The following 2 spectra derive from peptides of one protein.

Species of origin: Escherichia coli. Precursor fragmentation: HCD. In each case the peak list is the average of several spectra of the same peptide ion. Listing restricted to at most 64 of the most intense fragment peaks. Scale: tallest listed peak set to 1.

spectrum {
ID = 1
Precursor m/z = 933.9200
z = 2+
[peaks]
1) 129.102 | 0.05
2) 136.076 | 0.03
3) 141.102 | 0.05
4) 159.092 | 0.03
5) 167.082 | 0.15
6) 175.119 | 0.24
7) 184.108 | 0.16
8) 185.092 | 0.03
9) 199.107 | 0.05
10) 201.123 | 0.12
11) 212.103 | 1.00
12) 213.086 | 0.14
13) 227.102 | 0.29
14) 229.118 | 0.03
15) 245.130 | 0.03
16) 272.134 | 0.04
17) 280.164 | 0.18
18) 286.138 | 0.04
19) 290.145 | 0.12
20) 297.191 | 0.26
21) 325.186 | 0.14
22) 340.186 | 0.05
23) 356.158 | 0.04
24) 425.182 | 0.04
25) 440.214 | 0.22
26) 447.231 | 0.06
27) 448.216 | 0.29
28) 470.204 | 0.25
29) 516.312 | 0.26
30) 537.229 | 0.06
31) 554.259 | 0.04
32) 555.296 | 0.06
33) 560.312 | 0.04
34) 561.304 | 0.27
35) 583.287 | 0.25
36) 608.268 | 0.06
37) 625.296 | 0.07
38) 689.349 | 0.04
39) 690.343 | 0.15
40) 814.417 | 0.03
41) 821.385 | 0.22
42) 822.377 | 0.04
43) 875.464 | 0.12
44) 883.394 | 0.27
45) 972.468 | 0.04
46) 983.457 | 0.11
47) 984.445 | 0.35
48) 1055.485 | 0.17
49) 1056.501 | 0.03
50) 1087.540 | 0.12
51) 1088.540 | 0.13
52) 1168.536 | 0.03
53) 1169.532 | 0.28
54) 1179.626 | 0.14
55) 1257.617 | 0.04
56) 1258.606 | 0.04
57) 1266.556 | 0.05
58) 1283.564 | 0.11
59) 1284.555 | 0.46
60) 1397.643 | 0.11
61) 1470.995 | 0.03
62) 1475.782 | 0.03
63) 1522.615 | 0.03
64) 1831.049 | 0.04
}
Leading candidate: Q(-17.03)FPNIDNAYMELGTN(+0.98)R
Match probability: 0.99
Fragment matches: 136.076 = Imm-Y; 175.119 = y1; 184.108 = int PN-CO; 201.123 = int ID-CO; 212.103 = int PN; 229.118 = int ID; 245.130 = int FP; 272.134 = y2-H2O; 290.145 = y2; 325.186 = int PNI; 356.158 = b3; 440.214 = int PNID; 448.216 = y4; 470.204 = b4; 554.259 = int PNIDN; 555.296 = a5; 561.304 = y5; 583.287 = b5; 625.296 = int PNIDNA; 690.343 = y6; 821.385 = y7; 822.377 = y7 13C; 883.394 = b8; 984.445 = y8; 1055.485 = y9; 1056.501 = y9 13C; 1169.532 = y10; 1266.556 = y11-H2O; 1284.555 = y11; 1397.643 = y12

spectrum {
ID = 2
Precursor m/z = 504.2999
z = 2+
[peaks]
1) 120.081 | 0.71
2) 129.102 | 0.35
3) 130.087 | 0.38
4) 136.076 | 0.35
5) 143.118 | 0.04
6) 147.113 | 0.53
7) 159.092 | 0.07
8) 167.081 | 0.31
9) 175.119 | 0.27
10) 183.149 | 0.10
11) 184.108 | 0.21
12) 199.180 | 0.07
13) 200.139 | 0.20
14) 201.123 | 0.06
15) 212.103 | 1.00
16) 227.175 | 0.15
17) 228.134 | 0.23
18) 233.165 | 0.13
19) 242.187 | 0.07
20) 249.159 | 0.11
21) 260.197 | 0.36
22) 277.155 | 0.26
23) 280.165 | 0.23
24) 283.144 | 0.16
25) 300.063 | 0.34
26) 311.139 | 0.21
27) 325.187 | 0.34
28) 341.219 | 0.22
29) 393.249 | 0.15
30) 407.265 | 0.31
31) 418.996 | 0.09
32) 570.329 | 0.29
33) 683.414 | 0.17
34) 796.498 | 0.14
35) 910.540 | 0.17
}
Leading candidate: PNILYFIK
Match probability: 0.99
Fragment matches: 120.081 = Imm-F; 129.102 = y1-H2O; 130.087 = y1-NH3; 136.076 = Imm-Y; 147.113 = y1; 184.108 = a2; 199.180 = int IL-CO; 200.139 = int NI-CO; 212.103 = b2; 227.175 = int IL; 228.134 = int NI; 242.187 = y2-H2O; 260.197 = y2; 277.155 = y4-NH3++; 283.144 = int YF-CO; 311.139 = int YF; 325.187 = b3; 341.219 = int NIL; 407.265 = y3; 570.329 = y4; 683.414 = y5; 796.498 = y6; 910.540 = y7

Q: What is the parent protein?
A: Glutamine-binding periplasmic protein (glnH, P0AEQ3).

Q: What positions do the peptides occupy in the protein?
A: QFPNIDNAYMELGTNR (157-172), PNILYFIK (181-188).

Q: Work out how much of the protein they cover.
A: The coverage comes to 24 of 248 residues, or 10%.